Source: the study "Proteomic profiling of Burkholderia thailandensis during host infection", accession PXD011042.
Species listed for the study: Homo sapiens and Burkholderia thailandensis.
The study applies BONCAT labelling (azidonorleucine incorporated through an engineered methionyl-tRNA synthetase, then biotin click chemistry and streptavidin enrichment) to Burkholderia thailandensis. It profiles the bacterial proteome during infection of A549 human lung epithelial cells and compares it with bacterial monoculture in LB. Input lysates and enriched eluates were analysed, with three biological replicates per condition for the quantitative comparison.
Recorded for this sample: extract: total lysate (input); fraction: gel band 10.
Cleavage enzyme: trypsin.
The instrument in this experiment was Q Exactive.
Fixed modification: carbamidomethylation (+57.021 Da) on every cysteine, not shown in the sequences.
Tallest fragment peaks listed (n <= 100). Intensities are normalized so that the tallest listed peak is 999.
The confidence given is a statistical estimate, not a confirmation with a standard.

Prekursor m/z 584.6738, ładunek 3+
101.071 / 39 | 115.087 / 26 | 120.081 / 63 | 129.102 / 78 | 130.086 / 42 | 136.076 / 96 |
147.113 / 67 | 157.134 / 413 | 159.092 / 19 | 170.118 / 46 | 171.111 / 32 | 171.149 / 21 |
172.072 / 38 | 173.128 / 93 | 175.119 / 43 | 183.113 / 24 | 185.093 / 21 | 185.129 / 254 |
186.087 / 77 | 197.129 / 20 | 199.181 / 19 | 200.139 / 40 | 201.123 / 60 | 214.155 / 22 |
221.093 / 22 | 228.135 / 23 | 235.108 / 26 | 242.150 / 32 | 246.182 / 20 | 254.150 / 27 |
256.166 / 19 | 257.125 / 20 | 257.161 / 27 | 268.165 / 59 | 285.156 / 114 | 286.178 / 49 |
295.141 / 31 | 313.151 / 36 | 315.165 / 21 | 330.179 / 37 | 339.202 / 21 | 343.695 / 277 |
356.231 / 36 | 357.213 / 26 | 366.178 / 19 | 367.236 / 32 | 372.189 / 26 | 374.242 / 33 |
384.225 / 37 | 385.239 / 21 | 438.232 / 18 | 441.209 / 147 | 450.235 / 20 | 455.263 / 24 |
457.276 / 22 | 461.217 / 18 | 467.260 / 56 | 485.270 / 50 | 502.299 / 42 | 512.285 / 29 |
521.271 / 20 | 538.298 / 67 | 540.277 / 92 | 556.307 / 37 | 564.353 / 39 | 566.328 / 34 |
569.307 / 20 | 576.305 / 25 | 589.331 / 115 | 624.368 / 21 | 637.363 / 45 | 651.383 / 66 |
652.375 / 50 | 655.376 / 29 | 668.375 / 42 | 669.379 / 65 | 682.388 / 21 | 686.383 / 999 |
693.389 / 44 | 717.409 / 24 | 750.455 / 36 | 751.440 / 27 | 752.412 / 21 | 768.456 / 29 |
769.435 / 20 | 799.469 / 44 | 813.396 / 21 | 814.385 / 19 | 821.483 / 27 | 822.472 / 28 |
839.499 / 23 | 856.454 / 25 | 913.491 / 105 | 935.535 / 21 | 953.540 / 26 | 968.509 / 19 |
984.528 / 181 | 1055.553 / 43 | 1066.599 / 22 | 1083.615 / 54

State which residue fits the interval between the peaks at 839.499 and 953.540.
Observed 114.041, residue mass 114.043, matched to asparagine (N).

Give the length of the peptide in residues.
A total of 17 residues.

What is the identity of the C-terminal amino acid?
K, that is, lysine.

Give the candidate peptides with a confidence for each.
AITVNGIVANIPSQQVK (0.99)

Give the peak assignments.
686.383	y6+
157.134	a2+
343.695	y6++
185.129	b2+
441.209	PSQQ internal
589.331	y5+
285.156	NGI internal
173.128	TV-CO internal
540.277	PSQQV internal
129.102	y1-H2O+
186.087	AN internal
538.298	b6-H2O+
147.113	y1+
651.383	b7-H2O+
201.123	TV internal
268.165	b3-H2O+
1083.615	y10+
485.270	y4-NH3+
652.375	b7-NH3+
286.178	b3+
799.469	y7+
502.299	y4+
668.375	y6-H2O+
130.086	y1-NH3+
200.139	NI-CO internal
101.071	Q immonium
172.072	NG internal
556.307	b6+
384.225	VNGI internal
313.151	PSQ internal
750.455	b8-H2O+
356.231	y3-H2O+
374.242	y3+
367.236	b4-H2O+
171.111	GI internal
295.141	PSQ-H2O internal
768.456	b8+
822.472	b9-NH3+
821.483	b9-H2O+
751.440	b8-NH3+
372.189	TVNG internal
357.213	y3-NH3+
953.540	b10+
183.113	TV-H2O internal
228.135	NI internal
839.499	b9+
1066.599	y10-NH3+
385.239	b4+
935.535	b10-H2O+
185.093	PS internal
315.165	TVN internal
257.125	QQ internal
246.182	y2+